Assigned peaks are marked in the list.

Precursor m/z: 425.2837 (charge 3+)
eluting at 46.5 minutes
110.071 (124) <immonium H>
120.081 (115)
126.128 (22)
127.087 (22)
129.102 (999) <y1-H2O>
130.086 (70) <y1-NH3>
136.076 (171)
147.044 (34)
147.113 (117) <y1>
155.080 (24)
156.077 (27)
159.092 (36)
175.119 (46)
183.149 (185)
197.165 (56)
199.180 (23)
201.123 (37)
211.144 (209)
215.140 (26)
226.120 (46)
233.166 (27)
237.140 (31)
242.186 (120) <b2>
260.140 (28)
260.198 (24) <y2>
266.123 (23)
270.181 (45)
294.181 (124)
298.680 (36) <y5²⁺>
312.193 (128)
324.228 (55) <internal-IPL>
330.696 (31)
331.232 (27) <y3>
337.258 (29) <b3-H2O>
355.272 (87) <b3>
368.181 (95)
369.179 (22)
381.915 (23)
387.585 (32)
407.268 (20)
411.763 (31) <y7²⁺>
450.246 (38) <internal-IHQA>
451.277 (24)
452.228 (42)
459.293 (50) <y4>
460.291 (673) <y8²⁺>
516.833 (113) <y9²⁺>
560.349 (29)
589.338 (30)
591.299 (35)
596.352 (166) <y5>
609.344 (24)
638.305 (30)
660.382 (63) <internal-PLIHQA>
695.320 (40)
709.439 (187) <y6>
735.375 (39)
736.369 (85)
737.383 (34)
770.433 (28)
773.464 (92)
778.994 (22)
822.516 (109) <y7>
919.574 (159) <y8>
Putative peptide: LKIPLIHQALK, almost certain
Mods: none
Elemental formula: C61H108N16O13
Calculated monoisotopic mass: 1272.8282 Da
Mass error: +0.9 ppm
Explained intensity: 59%
Protein match: Lysosomal acid glucosylceramidase (Gba1, P17439)
Location: 175-185
Species: Mus musculus
Residues whose order the peaks leave open: L1-K2

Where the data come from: Organism of origin: Mus musculus. Recorded for this sample: material: primary myoblasts; genotype: floxed control (Tnf flox); time: 2 days differentiation; extract: cytoplasmic protein fraction. The peptides result from digestion with trypsin. The mass spectrometer used was Orbitrap Exploris 480, with HCD as the fragmentation method.